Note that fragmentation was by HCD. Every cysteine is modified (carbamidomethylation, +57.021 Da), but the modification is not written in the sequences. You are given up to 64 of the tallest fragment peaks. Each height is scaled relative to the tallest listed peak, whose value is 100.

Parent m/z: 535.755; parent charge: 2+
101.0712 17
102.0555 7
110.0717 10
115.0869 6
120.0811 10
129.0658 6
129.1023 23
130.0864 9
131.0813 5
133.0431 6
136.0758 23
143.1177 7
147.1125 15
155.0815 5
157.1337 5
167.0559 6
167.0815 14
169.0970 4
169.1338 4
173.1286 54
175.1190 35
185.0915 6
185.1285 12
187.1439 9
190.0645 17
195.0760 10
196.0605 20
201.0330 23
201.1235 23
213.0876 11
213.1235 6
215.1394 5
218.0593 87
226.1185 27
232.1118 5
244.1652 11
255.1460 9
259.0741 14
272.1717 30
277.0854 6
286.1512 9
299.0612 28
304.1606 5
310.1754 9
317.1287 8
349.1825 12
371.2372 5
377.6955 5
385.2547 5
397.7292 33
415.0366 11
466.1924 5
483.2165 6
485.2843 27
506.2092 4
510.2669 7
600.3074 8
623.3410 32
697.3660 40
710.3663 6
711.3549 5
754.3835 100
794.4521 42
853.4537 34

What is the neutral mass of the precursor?
1069.495 Da, where the mass equals 2 times (m/z − 1.00728).

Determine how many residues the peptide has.
It has 10 residues.

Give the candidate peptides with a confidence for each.
GCVGPDNVPR
Conf.: confident, 99%
Close rivals: n/a

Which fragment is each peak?
imm C(cam) (133.0431) | y1 (175.1190) | a2 (190.0645) | b2 (218.0593) | y2-NH3 (255.1460) | y2 (272.1717) | b3 (317.1287) | y6++ (349.1825) | y3 (371.2372) | y7++ (377.6955) | y4 (485.2843) | y5 (600.3074) | y6 (697.3660) | y7 (754.3835) | y8 (853.4537)